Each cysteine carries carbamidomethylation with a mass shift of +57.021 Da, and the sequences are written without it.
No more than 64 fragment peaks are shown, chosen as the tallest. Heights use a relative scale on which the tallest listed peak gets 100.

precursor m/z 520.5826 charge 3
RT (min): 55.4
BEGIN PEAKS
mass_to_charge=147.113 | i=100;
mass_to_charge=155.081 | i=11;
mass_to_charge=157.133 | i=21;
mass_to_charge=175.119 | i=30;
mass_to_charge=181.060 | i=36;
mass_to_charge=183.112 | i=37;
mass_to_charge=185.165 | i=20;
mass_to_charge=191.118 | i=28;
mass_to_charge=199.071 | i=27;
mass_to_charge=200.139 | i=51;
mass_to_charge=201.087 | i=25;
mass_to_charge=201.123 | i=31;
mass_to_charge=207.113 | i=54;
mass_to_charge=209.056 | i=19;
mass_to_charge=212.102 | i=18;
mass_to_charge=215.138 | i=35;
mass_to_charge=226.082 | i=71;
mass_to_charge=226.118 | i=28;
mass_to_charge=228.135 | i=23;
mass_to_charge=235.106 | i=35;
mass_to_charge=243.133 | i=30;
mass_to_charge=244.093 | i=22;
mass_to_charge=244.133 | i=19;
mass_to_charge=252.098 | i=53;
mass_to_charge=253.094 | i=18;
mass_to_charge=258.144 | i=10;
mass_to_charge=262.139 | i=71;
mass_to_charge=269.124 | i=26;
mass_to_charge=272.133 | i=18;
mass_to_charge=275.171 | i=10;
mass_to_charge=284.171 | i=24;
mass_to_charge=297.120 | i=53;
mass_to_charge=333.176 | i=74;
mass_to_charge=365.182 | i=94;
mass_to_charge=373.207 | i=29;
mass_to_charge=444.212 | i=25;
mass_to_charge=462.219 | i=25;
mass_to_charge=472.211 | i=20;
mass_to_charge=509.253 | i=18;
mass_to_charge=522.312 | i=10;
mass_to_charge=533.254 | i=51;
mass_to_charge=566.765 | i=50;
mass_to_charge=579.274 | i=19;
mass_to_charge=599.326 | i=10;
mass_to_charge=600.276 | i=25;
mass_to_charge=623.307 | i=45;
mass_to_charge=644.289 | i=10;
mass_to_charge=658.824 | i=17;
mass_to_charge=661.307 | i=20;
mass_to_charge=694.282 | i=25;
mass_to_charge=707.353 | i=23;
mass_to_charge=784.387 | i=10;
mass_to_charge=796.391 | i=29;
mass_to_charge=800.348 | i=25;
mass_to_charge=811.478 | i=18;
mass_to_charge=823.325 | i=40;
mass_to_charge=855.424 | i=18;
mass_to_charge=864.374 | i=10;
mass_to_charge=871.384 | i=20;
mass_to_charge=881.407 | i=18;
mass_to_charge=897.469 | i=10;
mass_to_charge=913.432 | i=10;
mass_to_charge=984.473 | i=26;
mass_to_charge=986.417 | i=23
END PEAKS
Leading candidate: ENAIDRAEQAEADK
Match probability: 55%
Not ruled out: ENALDRAEQAEADK - 45%
Precursor neutral mass: 1558.726 Da
Fragment annotation (top candidate):
m/z 147.11: y1
m/z 226.08: b2-H2O
m/z 244.09: b2
m/z 262.14: y2
m/z 297.12: b3-H2O
m/z 333.18: y3
m/z 444.21: y4-H2O
m/z 462.22: y4
m/z 472.21: internal-DRAE
m/z 509.25: y9^2+
m/z 533.25: y5
m/z 566.77: y10^2+
m/z 623.31: y11^2+
m/z 644.29: y6-NH3
m/z 658.82: y12^2+
m/z 661.31: y6
m/z 881.41: b8-H2O

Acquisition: The sample was obtained from Homo sapiens. Sample conditions: material: primary meningeal cells; extract: tryptic digest, total proteome. The protein sample was treated with trypsin for digestion. The experiment used Q Exactive HF as its mass spectrometer.